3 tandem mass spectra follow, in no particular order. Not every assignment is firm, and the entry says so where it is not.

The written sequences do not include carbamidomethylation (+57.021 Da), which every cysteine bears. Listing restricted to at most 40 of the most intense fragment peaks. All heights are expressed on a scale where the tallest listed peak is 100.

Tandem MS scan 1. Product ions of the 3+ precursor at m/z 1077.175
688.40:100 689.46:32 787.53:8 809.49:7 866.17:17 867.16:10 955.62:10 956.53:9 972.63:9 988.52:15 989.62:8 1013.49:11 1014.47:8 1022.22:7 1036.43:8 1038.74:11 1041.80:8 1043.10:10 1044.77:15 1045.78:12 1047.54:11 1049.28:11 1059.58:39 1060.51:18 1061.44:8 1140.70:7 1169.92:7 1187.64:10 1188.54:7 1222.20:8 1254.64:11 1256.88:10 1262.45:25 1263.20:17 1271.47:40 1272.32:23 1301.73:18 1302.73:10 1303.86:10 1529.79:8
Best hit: QKQEEESLGQVTDQVEVNAQNSVPDEEAK picked at isotope +1 (weak); alternatively QKQ(+0.98)EEESLGQVTDQVEVNAQNSVPDEEAK (very weak); alternatively Q(+0.98)KQEEESLGQVTDQVEVNAQNSVPDEEAK (very weak); alternatively QKQEEESLGQ(+0.98)VTDQVEVNAQNSVPDEEAK (very weak)
Neutral mass: 3228.503 Da (M+1 peak)
Matched peaks (first sequence):
m/z 688.40: y6
m/z 689.46: y6 isotope
m/z 787.53: y7
m/z 955.62: b17-H2O 2+ or b8-NH3
m/z 972.63: b8
m/z 988.52: y9
m/z 989.62: y9 isotope
m/z 1036.43: y19 2+
m/z 1140.70: b10-NH3
m/z 1187.64: y11
m/z 1188.54: y11 isotope
m/z 1271.47: b23 2+
m/z 1301.73: y12
m/z 1302.73: y12 isotope
m/z 1529.79: y14

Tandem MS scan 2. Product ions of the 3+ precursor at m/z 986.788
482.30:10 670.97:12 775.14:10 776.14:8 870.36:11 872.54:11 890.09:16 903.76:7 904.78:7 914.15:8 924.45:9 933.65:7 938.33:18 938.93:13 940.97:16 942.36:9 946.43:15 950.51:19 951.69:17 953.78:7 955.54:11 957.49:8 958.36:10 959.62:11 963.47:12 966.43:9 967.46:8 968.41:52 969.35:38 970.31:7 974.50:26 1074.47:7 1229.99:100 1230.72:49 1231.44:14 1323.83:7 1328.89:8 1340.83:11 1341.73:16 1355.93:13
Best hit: SPESVPVDSN(+0.98)KDCTTPLEMFSNVEFK (very weak); alternatively SPESVPVDSNKDCTTPLEMFSNVEFK picked at isotope +1 (very weak); alternatively SPESVPVDSNKDCTTPLEMFSN(+0.98)VEFK (very weak)
Neutral mass: 2957.342 Da
Matched peaks (first sequence):
m/z 482.30: b5-H2O
m/z 670.97: y11 2+
m/z 870.36: y7
m/z 1074.47: y18 2+
m/z 1229.99: y21 2+
m/z 1340.83: y11

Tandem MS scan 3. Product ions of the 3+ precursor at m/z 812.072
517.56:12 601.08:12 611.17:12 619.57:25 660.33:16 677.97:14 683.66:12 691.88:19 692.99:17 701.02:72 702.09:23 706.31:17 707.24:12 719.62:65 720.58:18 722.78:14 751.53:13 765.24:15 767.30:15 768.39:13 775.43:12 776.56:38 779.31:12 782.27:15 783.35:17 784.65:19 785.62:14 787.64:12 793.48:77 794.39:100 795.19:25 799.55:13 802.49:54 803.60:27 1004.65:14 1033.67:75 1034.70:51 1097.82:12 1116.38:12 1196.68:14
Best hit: AQQIHSQTSQQYPLYDLDLGK picked at isotope +1 (weak)
Neutral mass: 2433.194 Da (M+1 peak)
Matched peaks:
m/z 517.56: y9 2+
m/z 619.57: b11 2+
m/z 660.33: y6
m/z 691.88: b12-H2O 2+
m/z 701.02: b12 2+
m/z 775.43: b7-H2O
m/z 793.48: b7
m/z 1033.67: y9
m/z 1034.70: y9 isotope
m/z 1196.68: y10

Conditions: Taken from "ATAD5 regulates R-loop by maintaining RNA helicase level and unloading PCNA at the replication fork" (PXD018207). The sample derives from Homo sapiens. HEK293T nuclear extracts, Strep-Tactin pull-down of Strep-tagII-ATAD5, desthiobiotin elution, SDS-PAGE, in-gel trypsin digestion; EASY-nLC 1200 with PepMap C18 column, Orbitrap Fusion Lumos MS/MS. Sample conditions: strain: HEK293T; material: nuclear extract; treatment: bait Strep-tagII-ATAD5; extract: Strep-Tactin pull-down. The protease here was trypsin. Note that the data were acquired on Orbitrap Fusion Lumos with CID fragmentation. Low-resolution MS/MS; allow 0.5 m/z on fragment masses.